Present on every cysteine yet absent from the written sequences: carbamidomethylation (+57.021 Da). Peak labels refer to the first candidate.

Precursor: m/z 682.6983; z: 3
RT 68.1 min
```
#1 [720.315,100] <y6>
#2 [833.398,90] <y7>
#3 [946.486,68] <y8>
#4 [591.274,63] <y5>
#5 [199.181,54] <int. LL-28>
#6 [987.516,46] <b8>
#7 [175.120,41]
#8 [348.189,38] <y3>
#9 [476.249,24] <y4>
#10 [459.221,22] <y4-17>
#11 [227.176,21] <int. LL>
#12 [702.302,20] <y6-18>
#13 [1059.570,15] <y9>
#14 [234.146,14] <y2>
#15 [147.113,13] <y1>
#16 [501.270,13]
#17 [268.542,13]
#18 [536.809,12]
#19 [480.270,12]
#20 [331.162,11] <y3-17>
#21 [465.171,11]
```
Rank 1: IKKMEEEVLLLEDQNSK - near certain, 99%
Modified residues: none
Elemental formula: C88H152N22O31S
Calculated mass: 2045.0715 Da
Precursor mass error: +0.8 ppm
Intensity explained: 85%
Cleavages seen: 9 of 16
From protein: Myosin-10 (Myh10, Q9JLT0)
Position in protein: 980-996
Residues whose order the peaks leave open: I1-V8

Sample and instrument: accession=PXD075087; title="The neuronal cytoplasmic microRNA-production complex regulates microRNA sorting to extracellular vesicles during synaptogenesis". The sample was taken from Rattus norvegicus. Sample conditions: material: primary embryonic neurons; time: 7 days in vitro; treatment: TRBP antibody immunoprecipitation. Protein cleavage by trypsin. The experiment used Q Exactive Plus as its mass spectrometer.